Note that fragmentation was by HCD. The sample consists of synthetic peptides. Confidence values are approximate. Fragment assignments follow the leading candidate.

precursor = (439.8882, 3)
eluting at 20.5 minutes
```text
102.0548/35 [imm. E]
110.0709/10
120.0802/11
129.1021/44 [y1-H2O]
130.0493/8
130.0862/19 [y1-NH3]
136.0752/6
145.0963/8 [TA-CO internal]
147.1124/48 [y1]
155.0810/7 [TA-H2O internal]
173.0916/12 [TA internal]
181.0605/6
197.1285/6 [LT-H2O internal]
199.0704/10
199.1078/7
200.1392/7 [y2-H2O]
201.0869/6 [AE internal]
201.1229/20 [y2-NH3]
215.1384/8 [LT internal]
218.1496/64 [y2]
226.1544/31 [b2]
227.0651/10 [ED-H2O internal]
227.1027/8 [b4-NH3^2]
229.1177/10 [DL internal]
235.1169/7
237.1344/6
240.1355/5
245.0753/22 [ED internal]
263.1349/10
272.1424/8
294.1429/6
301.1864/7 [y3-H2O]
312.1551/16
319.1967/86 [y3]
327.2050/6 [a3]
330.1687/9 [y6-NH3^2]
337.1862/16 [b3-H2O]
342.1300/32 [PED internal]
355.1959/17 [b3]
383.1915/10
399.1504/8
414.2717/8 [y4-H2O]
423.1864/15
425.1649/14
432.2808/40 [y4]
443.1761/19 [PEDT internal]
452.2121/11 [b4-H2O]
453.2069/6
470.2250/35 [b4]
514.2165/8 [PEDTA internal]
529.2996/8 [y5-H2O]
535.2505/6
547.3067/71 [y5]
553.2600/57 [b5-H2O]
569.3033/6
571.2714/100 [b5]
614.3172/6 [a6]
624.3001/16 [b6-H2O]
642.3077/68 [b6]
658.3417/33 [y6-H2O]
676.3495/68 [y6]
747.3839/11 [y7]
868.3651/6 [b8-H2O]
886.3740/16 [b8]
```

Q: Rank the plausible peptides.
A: KPEDTAEDLTAK (firm, 99%)

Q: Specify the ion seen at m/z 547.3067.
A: m/z 547.3067 is due to y5, that is, the last 5 residues (DLTAK), charge 1+.